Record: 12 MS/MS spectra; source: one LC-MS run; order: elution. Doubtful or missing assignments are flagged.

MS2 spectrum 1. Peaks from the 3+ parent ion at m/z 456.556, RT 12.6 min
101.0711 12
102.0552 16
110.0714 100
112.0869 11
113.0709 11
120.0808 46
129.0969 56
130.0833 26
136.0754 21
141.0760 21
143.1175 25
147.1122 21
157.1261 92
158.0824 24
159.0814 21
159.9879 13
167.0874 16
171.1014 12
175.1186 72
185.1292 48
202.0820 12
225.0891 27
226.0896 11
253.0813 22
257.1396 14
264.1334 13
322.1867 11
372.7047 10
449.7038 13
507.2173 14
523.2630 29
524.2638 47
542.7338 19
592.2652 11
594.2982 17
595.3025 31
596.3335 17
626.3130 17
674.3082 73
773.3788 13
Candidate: ALVADSHPE[Carbamidomethyl]SER (0.35) / ALVADSHPESE[Carbamidomethyl]R (0.35)
The fragments leave the site open.
Assignments (best match): 110.0714 is immonium H, 674.3082 is y5, 175.1186 is y1, 185.1292 is b2, 542.7338 is y9 2+, 102.0552 is immonium E, 507.2173 is y8 2+, 449.7038 is y7 2+, 592.2652 is y10 2+, 112.0869 is immonium R-NH3

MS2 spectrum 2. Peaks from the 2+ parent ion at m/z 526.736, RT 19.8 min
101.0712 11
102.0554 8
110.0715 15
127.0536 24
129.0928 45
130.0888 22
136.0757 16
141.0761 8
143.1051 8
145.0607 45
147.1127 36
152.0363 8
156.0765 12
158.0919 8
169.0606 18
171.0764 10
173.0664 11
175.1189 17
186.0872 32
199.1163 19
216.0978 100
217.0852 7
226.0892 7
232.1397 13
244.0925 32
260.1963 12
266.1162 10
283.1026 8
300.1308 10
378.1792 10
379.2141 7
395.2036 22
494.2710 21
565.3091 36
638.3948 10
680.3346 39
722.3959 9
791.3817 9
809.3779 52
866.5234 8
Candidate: [Carbamidomethyl]-DAEDAVYGR (0.60) / D[Carbamidomethyl]AEDAVYGR (0.10)
The fragments leave the site open.
Assignments (best match): 216.0978 is a2, 809.3779 is y7, 145.0607 is a1, 680.3346 is y6, 565.3091 is y5, 244.0925 is b2, 395.2036 is y3, 494.2710 is y4, 175.1189 is y1, 136.0757 is immonium Y, 232.1397 is y2, 378.1792 is y3-NH3, 158.0919 is y1-NH3, 102.0554 is immonium E

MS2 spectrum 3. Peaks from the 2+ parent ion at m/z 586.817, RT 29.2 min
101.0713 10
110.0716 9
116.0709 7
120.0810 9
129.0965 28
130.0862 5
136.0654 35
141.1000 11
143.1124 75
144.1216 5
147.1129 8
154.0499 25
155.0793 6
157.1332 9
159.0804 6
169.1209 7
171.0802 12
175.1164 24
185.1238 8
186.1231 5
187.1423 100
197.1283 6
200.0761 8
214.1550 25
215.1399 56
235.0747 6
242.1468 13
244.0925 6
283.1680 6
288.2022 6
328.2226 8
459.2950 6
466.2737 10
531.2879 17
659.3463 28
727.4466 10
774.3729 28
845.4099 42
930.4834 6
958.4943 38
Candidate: TLLADQGE[Carbamidomethyl]IR (0.75)
Assignments: 187.1423 is a2, 215.1399 is b2, 845.4099 is y7, 958.4943 is y8, 659.3463 is y5, 774.3729 is y6, 175.1164 is y1, 531.2879 is y4, 101.0713 is immonium Q, 328.2226 is b3, 244.0925 is int. DQ, 288.2022 is y2, 197.1283 is b2-H2O

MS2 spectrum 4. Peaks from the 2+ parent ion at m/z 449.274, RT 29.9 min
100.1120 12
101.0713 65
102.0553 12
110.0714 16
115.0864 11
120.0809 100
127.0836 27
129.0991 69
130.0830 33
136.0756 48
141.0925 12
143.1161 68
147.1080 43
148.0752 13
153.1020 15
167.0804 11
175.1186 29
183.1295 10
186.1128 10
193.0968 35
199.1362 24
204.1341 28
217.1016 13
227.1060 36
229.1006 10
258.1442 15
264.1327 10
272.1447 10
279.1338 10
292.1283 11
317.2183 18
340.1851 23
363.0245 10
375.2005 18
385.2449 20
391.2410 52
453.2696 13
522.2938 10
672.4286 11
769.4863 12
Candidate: [Carbamidomethyl]-APEIIIGK (0.70)
Assignments: 101.0713 is a1, 204.1341 is y2, 385.2449 is y7 2+, 317.2183 is y3, 102.0553 is immonium E, 769.4863 is y7, 672.4286 is y6

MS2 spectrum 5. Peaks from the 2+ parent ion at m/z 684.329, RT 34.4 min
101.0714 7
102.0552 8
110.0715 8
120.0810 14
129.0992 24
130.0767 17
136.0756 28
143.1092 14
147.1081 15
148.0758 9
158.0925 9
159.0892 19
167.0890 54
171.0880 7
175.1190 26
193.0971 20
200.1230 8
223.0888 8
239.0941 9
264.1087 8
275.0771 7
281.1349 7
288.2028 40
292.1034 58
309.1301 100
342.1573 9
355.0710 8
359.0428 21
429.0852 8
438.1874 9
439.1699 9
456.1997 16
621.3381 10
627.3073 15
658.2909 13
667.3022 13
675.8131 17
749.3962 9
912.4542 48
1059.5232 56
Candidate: NH[Carbamidomethyl]FYQFGEIR (0.75)
Assignments: 309.1301 is b2, 292.1034 is b2-NH3, 1059.5232 is y8, 912.4542 is y7, 288.2028 is y2, 136.0756 is immonium Y, 175.1190 is y1, 675.8131 is parent-NH3 2+, 456.1997 is b3, 627.3073 is y9 2+, 120.0810 is immonium F, 621.3381 is y5, 749.3962 is y6, 439.1699 is b3-NH3, 158.0925 is y1-NH3, 438.1874 is b3-H2O, 342.1573 is int. H[Carbamidomethyl]F, 110.0715 is immonium H, 102.0552 is immonium E, 101.0714 is immonium Q, 281.1349 is a2

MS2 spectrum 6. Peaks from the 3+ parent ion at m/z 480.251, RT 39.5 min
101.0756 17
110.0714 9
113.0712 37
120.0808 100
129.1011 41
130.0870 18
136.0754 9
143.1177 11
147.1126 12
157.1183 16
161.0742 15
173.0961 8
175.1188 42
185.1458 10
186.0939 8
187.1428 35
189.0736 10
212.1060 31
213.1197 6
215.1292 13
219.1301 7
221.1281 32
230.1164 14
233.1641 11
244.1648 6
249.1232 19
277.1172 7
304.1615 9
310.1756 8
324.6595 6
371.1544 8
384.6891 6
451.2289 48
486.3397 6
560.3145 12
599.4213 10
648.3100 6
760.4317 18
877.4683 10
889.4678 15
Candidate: GMITFESIE[Carbamidomethyl]KAR (0.25) / GMITFESIEK[Carbamidomethyl]AR (0.15)
The fragments leave the site open.
Assignments (best match): 120.0808 is immonium F, 175.1188 is y1, 760.4317 is y6, 889.4678 is y7, 161.0742 is a2, 560.3145 is y4

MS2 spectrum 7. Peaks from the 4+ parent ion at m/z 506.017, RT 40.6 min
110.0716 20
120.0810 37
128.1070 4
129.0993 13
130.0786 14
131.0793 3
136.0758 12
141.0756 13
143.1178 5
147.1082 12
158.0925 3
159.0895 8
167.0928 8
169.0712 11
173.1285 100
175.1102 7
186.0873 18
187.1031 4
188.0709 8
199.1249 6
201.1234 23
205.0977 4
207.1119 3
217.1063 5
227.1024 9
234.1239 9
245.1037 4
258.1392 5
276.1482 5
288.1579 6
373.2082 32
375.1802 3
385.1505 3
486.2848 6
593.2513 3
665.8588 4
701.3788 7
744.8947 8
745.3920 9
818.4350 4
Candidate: SLANFSAGEHTILH[Carbamidomethyl]LPEK (0.20) / SLANFSAGEH[Carbamidomethyl]TILHLPEK (0.15)
The fragments leave the site open.
Assignments (best match): 173.1285 is a2, 120.0810 is immonium F, 373.2082 is y3, 201.1234 is b2, 110.0716 is immonium H, 186.0873 is int. AN, 227.1024 is int. PE, 745.3920 is y13 2+ isotope, 744.8947 is y13 2+, 701.3788 is y12 2+, 665.8588 is y11 2+, 818.4350 is y14 2+, 158.0925 is int. AN-CO

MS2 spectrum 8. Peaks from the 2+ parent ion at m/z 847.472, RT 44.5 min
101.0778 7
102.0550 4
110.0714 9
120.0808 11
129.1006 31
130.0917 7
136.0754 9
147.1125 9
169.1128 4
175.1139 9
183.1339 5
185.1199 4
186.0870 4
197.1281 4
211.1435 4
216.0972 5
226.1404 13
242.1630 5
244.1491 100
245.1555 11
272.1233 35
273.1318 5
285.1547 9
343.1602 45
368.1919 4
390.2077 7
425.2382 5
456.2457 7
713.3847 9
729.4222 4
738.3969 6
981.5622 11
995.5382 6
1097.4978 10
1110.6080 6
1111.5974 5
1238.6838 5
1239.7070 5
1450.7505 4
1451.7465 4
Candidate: [Carbamidomethyl]-DVAIKEPLVDVVDPK (0.70)
Assignments: 343.1602 is b3, 272.1233 is b2, 129.1006 is y1-H2O, 981.5622 is y9, 147.1125 is y1, 713.3847 is b6, 456.2457 is b4, 1110.6080 is y10, 1238.6838 is y11, 425.2382 is int. PLVD, 102.0550 is immonium E

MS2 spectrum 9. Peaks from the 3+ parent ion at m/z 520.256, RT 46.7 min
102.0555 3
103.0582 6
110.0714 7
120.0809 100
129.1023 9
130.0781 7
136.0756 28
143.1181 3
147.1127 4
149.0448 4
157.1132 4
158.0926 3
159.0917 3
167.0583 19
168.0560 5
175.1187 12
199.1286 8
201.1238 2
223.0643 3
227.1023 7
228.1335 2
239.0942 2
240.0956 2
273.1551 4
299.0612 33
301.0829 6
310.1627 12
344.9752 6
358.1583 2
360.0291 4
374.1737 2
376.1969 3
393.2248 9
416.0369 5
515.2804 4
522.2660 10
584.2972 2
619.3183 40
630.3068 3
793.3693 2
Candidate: [Carbamidomethyl]-SKIEDYFPEFAR (0.60) / SK[Carbamidomethyl]IEDYFPEFAR (0.10)
The fragments leave the site open.
Assignments (best match): 120.0809 is immonium F, 619.3183 is y5, 136.0756 is immonium Y, 310.1627 is y5 2+, 175.1187 is y1, 522.2660 is y4, 393.2248 is y3, 227.1023 is int. PE, 273.1551 is b2, 515.2804 is b4, 102.0555 is immonium E, 158.0926 is y1-NH3, 630.3068 is b5, 376.1969 is y3-NH3, 793.3693 is b6, 358.1583 is int. IED

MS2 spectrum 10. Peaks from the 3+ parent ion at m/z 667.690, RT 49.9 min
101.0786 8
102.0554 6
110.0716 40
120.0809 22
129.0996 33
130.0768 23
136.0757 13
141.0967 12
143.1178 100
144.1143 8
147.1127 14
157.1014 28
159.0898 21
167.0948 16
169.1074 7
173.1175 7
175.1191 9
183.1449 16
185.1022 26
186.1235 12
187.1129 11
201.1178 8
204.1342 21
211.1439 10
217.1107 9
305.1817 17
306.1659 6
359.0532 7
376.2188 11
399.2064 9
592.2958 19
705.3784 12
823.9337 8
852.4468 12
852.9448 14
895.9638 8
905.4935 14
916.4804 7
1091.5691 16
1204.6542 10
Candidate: LPSPAHH[Carbamidomethyl]LWSLLSEATGK (0.35) / LPSPAH[Carbamidomethyl]HLWSLLSEATGK (0.35)
The fragments leave the site open.
Assignments (best match): 110.0716 is immonium H, 159.0898 is immonium W, 204.1342 is y2, 592.2958 is y6, 305.1817 is y3, 1091.5691 is y10, 852.9448 is y15 2+ isotope, 147.1127 is y1, 905.4935 is y9, 852.4468 is y15 2+, 186.1235 is y2-H2O, 705.3784 is y7, 376.2188 is y4, 211.1439 is b2, 1204.6542 is y11, 399.2064 is b7 2+, 895.9638 is y16 2+, 102.0554 is immonium E

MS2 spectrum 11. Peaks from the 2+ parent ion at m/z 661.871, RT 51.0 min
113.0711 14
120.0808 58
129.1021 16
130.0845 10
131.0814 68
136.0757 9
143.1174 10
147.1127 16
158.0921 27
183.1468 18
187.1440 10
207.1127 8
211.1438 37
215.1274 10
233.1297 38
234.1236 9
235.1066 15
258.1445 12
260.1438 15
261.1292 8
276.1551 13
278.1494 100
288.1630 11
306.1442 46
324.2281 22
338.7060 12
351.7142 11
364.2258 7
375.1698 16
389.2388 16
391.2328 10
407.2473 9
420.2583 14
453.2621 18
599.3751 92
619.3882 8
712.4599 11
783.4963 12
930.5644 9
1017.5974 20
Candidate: [Carbamidomethyl]-TFSFAIPLIEK (0.60)
Assignments: 278.1494 is a2, 599.3751 is y5, 131.0814 is a1, 120.0808 is immonium F, 306.1442 is b2, 211.1438 is int. IP, 324.2281 is int. IPL, 1017.5974 is y9, 129.1021 is y1-H2O, 389.2388 is y3, 147.1127 is y1, 375.1698 is b3-H2O, 235.1066 is int. FS, 276.1551 is y2, 258.1445 is y2-H2O, 783.4963 is y7, 712.4599 is y6, 130.0845 is y1-NH3, 930.5644 is y8, 207.1127 is int. FS-CO

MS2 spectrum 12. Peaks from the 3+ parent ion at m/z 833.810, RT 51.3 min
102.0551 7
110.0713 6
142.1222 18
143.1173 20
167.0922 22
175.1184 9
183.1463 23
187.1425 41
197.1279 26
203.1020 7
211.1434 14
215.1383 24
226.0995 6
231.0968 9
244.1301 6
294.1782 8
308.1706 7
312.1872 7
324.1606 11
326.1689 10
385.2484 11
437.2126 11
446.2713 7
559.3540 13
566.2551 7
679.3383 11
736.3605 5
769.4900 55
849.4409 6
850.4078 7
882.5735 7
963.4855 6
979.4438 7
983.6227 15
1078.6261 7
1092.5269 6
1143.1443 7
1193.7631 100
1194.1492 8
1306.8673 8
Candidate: ITENGLEIEH[Carbamidomethyl]IPITLPIIASLR (0.25) / ITENGLE[Carbamidomethyl]IEHIPITLPIIASLR (0.05) / ITENGLEIE[Carbamidomethyl]HIPITLPIIASLR (0.05)
The fragments leave the site open.
Assignments (best match): 1193.7631 is y11, 769.4900 is y7, 187.1425 is a2, 197.1279 is b2-H2O, 215.1383 is b2, 983.6227 is y9, 211.1434 is int. IP, 559.3540 is y5, 437.2126 is int. IEH[Carbamidomethyl], 385.2484 is y7 2+, 326.1689 is b3-H2O, 175.1184 is y1, 231.0968 is int. TE, 446.2713 is y4, 882.5735 is y8, 566.2551 is int. EIEH[Carbamidomethyl], 203.1020 is int. TE-CO, 308.1706 is int. H[Carbamidomethyl]I, 1078.6261 is y19 2+, 102.0551 is immonium E, 1143.1443 is y20 2+, 110.0713 is immonium H

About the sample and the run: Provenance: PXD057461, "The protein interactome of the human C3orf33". The specimen is from Homo sapiens. Sample conditions: strain: U2OS; material: cells; genotype: stable expression of 3xFlag-tagged C3orf33; treatment: anti-Flag affinity purification; medium: DMEM high glucose with 10% FBS; extract: anti-Flag bead eluate (3xFlag peptide competition). Digestion enzyme: trypsin. Analysis was carried out on Q Exactive.